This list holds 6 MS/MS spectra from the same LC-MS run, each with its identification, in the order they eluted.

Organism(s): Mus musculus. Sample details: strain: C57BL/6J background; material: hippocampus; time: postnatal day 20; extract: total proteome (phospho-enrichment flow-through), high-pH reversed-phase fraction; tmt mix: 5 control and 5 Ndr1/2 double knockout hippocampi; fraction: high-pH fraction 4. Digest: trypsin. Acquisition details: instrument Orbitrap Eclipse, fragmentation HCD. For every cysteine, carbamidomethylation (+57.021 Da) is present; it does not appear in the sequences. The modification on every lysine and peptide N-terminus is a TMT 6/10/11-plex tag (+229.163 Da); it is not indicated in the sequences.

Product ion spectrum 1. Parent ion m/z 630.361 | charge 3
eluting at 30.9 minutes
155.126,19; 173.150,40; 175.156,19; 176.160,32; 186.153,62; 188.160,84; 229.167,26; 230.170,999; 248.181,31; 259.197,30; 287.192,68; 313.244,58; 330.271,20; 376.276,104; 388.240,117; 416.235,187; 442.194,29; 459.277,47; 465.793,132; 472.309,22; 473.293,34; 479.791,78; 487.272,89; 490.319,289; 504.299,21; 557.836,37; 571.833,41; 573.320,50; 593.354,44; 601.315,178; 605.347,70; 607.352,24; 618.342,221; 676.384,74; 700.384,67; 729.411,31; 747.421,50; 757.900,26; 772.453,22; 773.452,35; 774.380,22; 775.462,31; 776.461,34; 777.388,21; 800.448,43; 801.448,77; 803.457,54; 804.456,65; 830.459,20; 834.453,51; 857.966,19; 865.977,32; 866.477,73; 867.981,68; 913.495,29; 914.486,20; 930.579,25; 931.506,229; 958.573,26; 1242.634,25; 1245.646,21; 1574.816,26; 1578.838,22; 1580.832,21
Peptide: GEANKPSAADNK (99%)
Intensity explained: 66% | Protein's organism: Mus musculus
Annotation: 376.28 (y1 +K) | 490.32 (y2 +N) | 605.35 (y3 +D) | 676.38 (y4 +A) | 747.42 (y5 +A) | 834.45 (y6 +S) | 931.51 (y7 +P) | 287.19 (b1 +G) | 416.24 (b2 +E) | 487.27 (b3 +A) | 601.32 (b4 +N) | 958.57 (b5 +K) | 479.79 (b5 2+) | 571.83 (b7 2+ +PS) | 607.35 (b8 2+ +A) | 700.38 (b10 2+ +AD) | 472.31 (y2-H2O) | 473.29 (y2-NH3) | 729.41 (y5-H2O) | 913.50 (y7-H2O) | 914.49 (y7-NH3) | 259.20 (a1) | 388.24 (a2) | 459.28 (a3) | 573.32 (a4) | 930.58 (a5) | 442.19 (int. PSAAD) | 230.17 (tag ion)

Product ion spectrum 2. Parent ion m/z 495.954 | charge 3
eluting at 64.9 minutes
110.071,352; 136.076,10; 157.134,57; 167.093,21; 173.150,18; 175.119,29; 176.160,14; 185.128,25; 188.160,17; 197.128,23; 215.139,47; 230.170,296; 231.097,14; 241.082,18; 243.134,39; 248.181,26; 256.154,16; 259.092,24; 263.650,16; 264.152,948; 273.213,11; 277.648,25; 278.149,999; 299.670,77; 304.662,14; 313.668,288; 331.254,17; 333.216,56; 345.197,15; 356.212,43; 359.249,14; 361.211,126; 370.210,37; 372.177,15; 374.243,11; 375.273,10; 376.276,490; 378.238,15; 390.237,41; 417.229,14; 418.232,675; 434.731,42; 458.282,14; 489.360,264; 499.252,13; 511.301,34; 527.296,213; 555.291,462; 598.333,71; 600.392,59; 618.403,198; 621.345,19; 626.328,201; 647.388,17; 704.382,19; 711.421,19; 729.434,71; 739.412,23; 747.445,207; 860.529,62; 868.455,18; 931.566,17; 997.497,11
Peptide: MGHALEEIK (99%)
Intensity explained: 79% | Protein's organism: Mus musculus
Annotation: 376.28 (y1 +K) | 489.36 (y2 +I) | 618.40 (y3 +E) | 747.45 (y4 +E) | 860.53 (y5 +L) | 931.57 (y6 +A) | 361.21 (b1 +M) | 418.23 (b2 +G) | 555.29 (b3 +H) | 278.15 (b3 2+) | 626.33 (b4 +A) | 313.67 (b4 2+) | 739.41 (b5 +L) | 370.21 (b5 2+) | 868.46 (b6 +E) | 434.73 (b6 2+) | 997.50 (b7 +E) | 499.25 (b7 2+) | 359.25 (y1-NH3) | 600.39 (y3-H2O) | 729.43 (y4-H2O) | 304.66 (b4-H2O 2+) | 333.22 (a1) | 390.24 (a2) | 527.30 (a3) | 598.33 (a4) | 711.42 (a5) | 157.13 (int. AL-CO) | 185.13 (int. AL) | 215.14 (int. LE-CO) | 231.10 (int. EE-CO) | 241.08 (int. EE-H2O) | 243.13 (int. LE) | 259.09 (int. EE) | 372.18 (int. LEE) | 110.07 (Imm-H) | 230.17 (tag ion)

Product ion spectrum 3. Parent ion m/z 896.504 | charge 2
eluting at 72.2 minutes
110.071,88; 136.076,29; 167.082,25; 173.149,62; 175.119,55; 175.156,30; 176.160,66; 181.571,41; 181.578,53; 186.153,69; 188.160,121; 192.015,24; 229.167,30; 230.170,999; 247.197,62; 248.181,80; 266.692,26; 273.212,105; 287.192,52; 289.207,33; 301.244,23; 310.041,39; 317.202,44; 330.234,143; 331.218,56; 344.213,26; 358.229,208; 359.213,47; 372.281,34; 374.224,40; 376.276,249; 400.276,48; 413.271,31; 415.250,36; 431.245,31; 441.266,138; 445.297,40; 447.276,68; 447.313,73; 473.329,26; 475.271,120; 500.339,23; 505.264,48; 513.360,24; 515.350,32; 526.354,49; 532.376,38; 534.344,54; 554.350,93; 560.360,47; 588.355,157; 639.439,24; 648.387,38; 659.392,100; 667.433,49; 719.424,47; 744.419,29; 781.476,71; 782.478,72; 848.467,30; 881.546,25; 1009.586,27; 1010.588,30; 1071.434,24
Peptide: QM[Oxidation]LLNVEANSAK (99%)
Intensity explained: 49% | Protein's organism: Mus musculus
Annotation: 376.28 (y1 +K) | 447.31 (y2 +A) | 534.34 (y3 +S) | 648.39 (y4 +N) | 719.42 (y5 +A) | 848.47 (y6 +E) | 358.23 (b1 +Q) | 505.26 (b2 +M[Oxidation]) | 441.27 (b2-CH4SO) | 554.35 (b3-CH4SO) | 667.43 (b4-CH4SO) | 781.48 (b5-CH4SO) | 1009.59 (b7-CH4SO) | 330.23 (a1) | 230.17 (tag ion) | 1010.59 (b7-CH4SO M+1)

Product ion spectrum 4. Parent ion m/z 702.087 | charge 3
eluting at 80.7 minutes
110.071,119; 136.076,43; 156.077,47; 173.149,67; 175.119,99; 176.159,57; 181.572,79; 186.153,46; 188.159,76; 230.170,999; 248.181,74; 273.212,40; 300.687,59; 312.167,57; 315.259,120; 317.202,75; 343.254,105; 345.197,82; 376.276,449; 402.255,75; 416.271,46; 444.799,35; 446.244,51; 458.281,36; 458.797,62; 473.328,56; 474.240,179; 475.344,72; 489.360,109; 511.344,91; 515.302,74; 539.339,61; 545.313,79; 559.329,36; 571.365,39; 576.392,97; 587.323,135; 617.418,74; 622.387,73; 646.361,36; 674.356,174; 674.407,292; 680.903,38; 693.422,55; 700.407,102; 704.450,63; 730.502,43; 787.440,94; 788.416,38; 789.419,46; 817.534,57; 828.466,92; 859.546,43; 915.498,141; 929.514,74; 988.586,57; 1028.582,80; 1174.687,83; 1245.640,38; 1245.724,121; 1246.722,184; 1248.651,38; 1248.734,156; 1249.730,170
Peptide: KSELIVDVQEEK (90%)
Intensity explained: 26% | Protein's organism: Mus musculus
Annotation: 376.28 (y1 +K) | 402.26 (b3 2+ +KSE) | 458.80 (b4 2+ +L) | 622.39 (b7 2+ +IVD) | 230.17 (tag ion)

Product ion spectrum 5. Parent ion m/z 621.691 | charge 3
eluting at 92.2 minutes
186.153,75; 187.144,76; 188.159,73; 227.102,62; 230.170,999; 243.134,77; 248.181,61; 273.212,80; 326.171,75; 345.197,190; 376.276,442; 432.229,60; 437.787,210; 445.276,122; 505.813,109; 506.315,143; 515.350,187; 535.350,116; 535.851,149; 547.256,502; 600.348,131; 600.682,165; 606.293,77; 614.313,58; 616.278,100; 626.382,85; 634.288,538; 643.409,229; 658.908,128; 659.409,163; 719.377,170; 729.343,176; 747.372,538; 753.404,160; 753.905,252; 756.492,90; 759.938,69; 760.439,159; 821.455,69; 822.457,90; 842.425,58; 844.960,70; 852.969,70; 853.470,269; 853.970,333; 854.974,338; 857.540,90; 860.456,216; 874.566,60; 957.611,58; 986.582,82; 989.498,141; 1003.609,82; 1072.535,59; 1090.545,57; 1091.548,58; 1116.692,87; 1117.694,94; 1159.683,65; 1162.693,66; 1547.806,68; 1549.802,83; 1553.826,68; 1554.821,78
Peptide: DSDSILETLQRK (99%)
Intensity explained: 58% | Protein's organism: Mus musculus
Annotation: 376.28 (y1 +K) | 874.57 (y5) | 437.79 (y5 2+) | 1003.61 (y6 +E) | 1116.69 (y7 +L) | 658.91 (y9 2+ +SI) | 759.94 (y11 2+ +SD) | 345.20 (b1 +D) | 432.23 (b2 +S) | 547.26 (b3 +D) | 634.29 (b4 +S) | 747.37 (b5 +I) | 860.46 (b6 +L) | 989.50 (b7 +E) | 1090.55 (b8 +T) | 515.35 (y2-NH3) | 643.41 (y3-NH3) | 756.49 (y4-NH3) | 857.54 (y5-NH3) | 986.58 (y6-NH3) | 616.28 (b4-H2O) | 1072.54 (b8-H2O) | 606.29 (a4) | 719.38 (a5) | 243.13 (int. LE) | 230.17 (tag ion) | 659.41 (y9 2+ M+1) | 1091.55 (b8 M+1) | 1117.69 (y7 M+1)

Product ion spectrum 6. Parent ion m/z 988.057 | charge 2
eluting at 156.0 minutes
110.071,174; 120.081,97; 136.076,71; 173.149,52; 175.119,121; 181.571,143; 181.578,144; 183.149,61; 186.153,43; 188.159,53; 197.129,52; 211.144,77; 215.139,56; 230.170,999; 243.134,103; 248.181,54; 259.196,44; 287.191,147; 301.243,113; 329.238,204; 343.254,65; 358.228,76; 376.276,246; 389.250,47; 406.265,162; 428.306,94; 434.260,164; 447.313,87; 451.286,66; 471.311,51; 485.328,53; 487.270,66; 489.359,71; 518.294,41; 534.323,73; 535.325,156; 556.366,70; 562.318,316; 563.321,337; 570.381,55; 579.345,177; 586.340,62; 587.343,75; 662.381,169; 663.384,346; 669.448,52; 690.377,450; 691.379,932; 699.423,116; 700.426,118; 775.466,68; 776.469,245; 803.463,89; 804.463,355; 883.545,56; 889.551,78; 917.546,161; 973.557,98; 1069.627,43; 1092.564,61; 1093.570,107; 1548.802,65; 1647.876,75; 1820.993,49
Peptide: VVGALVDQGIFEELTR (90%)
Intensity explained: 22% | Protein's organism: Mus musculus
Annotation: 175.12 (y1 +R) | 389.25 (y3 +LT) | 518.29 (y4 +E) | 1092.56 (y9) | 329.24 (b1 +V) | 428.31 (b2 +V) | 485.33 (b3 +G) | 556.37 (b4 +A) | 669.45 (b5 +L) | 883.55 (b7 +VD) | 301.24 (a1) | 120.08 (Imm-F) | 230.17 (tag ion)